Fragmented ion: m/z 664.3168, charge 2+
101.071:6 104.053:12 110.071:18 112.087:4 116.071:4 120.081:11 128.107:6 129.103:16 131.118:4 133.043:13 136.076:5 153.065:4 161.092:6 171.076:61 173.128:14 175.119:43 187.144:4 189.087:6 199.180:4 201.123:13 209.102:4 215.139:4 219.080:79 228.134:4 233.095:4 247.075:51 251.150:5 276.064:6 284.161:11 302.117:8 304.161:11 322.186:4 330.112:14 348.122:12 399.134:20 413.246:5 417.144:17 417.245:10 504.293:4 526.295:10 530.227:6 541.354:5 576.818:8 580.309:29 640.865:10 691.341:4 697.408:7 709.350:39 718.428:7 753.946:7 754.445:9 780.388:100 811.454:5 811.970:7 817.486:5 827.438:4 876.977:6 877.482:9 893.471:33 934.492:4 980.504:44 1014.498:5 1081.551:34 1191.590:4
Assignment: DMTSLAEYIER
Estimated probability: 0.99
Not ruled out: none found
Modified residues: none
Monoisotopic mass: 1326.6126 Da
Error: +4.9 ppm
Explained intensity: 70%
Bonds covered: 9 of 10
Source protein: Histidine kinase/HSP90-like ATPase domain-containing protein (NEMVEDRAFT_v1g181671, A7RT97)
Location: 536-546
Measured neutral mass: 1326.619 Da
Order not fixed by the main ion series: D1-M2
What each peak is: 175.119: y1 | 304.161: y2 | 417.245: y3 | 580.309: y4 | 709.350: y5 | 780.388: y6 | 893.471: y7 | 980.504: y8 | 1081.551: y9 | 247.075: b2 | 348.122: b3 | 691.341: y5-H2O | 330.112: b3-H2O | 417.144: b4-H2O | 530.227: b5-H2O | 219.080: a2 | 161.092: internal-TS-CO | 171.076: internal-TS-H2O | 173.128: internal-SL-CO | 189.087: internal-TS | 201.123: internal-SL | 233.095: internal-MT | 104.053: Imm-M | 112.087: Imm-R-NH3 | 136.076: Imm-Y

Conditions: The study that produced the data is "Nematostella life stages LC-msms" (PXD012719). The sample derives from Nematostella vectensis. Protein digestion was performed with trypsin. For these measurements the instrument was Q Exactive and fragmentation was done by HCD.